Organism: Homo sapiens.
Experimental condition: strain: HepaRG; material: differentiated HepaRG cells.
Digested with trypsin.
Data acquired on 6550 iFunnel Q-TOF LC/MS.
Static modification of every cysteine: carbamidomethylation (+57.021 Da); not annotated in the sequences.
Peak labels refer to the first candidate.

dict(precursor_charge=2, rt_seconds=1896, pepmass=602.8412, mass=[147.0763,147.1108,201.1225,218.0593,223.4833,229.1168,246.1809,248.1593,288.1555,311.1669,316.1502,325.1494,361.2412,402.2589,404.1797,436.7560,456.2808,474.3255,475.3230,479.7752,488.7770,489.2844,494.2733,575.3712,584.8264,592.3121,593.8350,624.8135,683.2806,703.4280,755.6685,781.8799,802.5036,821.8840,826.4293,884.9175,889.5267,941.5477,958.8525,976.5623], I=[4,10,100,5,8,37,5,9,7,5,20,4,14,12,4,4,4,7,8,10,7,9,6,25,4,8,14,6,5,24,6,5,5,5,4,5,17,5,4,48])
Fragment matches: y1+ at 147.11, a2+ at 201.12, b2+ at 229.12, y2+ at 248.16, a3+ at 288.16, b3+ at 316.15, y3+ at 361.24, y8-NH3++ at 436.76, internal-QTLL at 456.28, y4+ at 474.33, y9-H2O++ at 479.78, y9++ at 488.78, y5+ at 575.37, precursor-H2O++ at 593.84, y6+ at 703.43, y7+ at 802.50, b8-H2O+ at 826.43, y8+ at 889.53, y9+ at 976.56
Call: DLSSVQTLLTK
Estimated probability: 99%
Chemical formula: C52H93N13O19; Calculated mass: 1203.6711 Da; Backbone bonds with an ion: 9 of 10; Protein's organism: Homo sapiens